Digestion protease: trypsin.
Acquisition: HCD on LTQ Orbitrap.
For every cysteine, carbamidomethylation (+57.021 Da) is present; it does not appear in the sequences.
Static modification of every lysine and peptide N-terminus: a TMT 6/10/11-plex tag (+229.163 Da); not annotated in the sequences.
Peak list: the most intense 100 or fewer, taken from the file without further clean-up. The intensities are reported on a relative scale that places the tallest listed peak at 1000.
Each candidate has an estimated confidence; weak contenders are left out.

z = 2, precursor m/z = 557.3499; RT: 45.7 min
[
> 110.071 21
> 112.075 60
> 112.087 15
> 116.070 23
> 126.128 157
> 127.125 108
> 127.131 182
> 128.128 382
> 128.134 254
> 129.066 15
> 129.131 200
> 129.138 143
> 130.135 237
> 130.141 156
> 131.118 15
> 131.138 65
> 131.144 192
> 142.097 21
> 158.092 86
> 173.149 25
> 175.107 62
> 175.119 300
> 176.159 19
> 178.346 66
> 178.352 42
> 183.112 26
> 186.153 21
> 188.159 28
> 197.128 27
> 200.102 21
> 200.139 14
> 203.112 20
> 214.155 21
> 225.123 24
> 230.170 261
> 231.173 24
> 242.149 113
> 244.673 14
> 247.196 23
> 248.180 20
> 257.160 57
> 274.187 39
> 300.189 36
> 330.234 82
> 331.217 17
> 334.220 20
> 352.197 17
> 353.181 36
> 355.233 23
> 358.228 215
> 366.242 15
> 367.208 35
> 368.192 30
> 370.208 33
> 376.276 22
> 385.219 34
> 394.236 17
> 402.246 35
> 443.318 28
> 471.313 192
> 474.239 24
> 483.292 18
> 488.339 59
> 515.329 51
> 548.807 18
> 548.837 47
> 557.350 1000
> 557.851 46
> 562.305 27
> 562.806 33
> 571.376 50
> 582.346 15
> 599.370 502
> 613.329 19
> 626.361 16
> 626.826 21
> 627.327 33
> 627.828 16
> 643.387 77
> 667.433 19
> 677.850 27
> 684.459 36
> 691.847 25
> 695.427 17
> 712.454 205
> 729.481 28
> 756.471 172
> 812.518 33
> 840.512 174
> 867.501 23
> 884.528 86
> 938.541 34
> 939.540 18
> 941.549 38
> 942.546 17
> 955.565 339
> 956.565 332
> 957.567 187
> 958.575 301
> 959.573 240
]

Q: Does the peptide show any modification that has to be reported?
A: No, none.

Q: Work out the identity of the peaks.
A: y1 = 175.119 | y2 = 274.187 | y3 = 402.246 | y4 = 515.329 | y5 = 643.387 | y6 = 756.471 | b1 = 358.228 | b2 = 471.313 | b3 = 599.370 | b4 = 712.454 | b5 = 840.512 | y1-NH3 = 158.092 | y2-NH3 = 257.160 | y3-NH3 = 385.219 | y5-NH3 = 626.361 | b3-NH3 = 582.346 | b4-NH3 = 695.427 | a1 = 330.234 | a2 = 443.318 | a3 = 571.376 | a4 = 684.459 | a5 = 812.518 | p-NH3++ = 548.837 | p++ = 557.350 | LQ-CO internal = 214.155 | LQ internal = 242.149 | LQI internal = 355.233 | QIQ internal = 370.208 | LQIQ internal = 483.292 | imm. R-NH3 = 112.087 | tag ion = 230.170 | tag reporter = 126.128 | tag reporter = 127.125 | tag reporter = 127.131 | tag reporter = 128.128 | tag reporter = 128.134 | tag reporter = 129.131 | tag reporter = 129.138 | tag reporter = 130.135 | tag reporter = 130.141 | tag reporter = 131.138 | tag reporter = 131.144 | tag ion 13C = 231.173 | p++ 13C = 557.851

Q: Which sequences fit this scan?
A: QLQIQVR
ID confidence: 0.99

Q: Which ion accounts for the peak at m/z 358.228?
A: For m/z 358.228, the assignment is b1: the first residue (Q), charge 1+.